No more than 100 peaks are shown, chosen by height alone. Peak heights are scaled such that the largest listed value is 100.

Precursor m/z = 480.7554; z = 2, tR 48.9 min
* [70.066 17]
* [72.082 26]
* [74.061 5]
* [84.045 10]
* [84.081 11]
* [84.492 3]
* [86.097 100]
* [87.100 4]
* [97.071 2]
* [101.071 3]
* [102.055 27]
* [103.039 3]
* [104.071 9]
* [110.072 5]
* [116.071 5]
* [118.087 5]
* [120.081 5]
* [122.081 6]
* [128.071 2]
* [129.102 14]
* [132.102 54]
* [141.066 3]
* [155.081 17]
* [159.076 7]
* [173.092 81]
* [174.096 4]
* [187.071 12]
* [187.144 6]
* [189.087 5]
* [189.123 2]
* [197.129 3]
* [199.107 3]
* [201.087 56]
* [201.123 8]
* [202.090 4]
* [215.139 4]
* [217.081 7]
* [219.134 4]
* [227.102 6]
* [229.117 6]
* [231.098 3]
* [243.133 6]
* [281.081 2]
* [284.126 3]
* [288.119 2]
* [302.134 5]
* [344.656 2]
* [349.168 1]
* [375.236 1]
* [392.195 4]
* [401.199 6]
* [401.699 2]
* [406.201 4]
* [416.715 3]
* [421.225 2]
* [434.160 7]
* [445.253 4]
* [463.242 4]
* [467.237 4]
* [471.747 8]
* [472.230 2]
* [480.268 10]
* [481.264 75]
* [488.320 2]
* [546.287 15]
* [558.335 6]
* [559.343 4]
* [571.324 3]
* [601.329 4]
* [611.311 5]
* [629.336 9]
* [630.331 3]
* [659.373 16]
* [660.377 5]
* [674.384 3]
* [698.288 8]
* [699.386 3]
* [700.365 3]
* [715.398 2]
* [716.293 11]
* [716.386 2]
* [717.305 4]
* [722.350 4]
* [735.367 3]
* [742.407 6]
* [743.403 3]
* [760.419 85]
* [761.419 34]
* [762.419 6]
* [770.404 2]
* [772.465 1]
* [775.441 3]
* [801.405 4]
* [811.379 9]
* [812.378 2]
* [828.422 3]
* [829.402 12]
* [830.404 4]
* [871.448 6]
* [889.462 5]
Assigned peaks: 74.061 [imm T], 84.045 [imm E-H2O], 86.097 [imm L/I], 87.100 [imm L/I iso1], 102.055 [imm E], 132.102 [y(1)+], 173.092 [a(2)+], 174.096 [a(2)+ iso1], 187.144 [internal TI-CO], 197.129 [internal TI-H2O], 201.087 [b(2)+], 202.090 [b(2)+ iso1], 215.139 [internal TI], 231.098 [internal ET], 243.133 [y(2)-H2O+], 284.126 [b(3)-H2O+], 302.134 [b(3)+], 406.201 [b(7)-H2O++], 471.747 [p-H2O++], 546.287 [y(4)+], 571.324 [b(5)+], 659.373 [y(5)+], 660.377 [y(5)+ iso1], 700.365 [b(6)+], 742.407 [y(6)-H2O+], 760.419 [y(6)+], 761.419 [y(6)+ iso1], 762.419 [y(6)+ iso2], 801.405 [a(7)+], 829.402 [b(7)+], 830.404 [b(7)+ iso1], 871.448 [y(7)-H2O+], 889.462 [y(7)+]
Top hit: AETIREEL
How sure: highly likely
Could also be: AETIREEI (less likely)
Modified residues: none
Chemical formula: C40H69N11O16
Calculated mass: 959.4924 Da
Cleavages seen: 7 of 7
Neutral mass: 959.496 Da

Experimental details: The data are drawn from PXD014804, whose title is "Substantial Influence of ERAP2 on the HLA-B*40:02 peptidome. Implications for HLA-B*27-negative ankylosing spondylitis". This one is from Homo sapiens. Sample details: strain: HMy2.C1R transfected with HLA-B*40:02; material: B lymphoblastoid cells; extract: HLA class I-bound peptides (W6/32 immunoaffinity, acid elution). No digest: the peptides were measured without adding a protease. The fragmentation method was HCD, and the measurements were made on Q Exactive.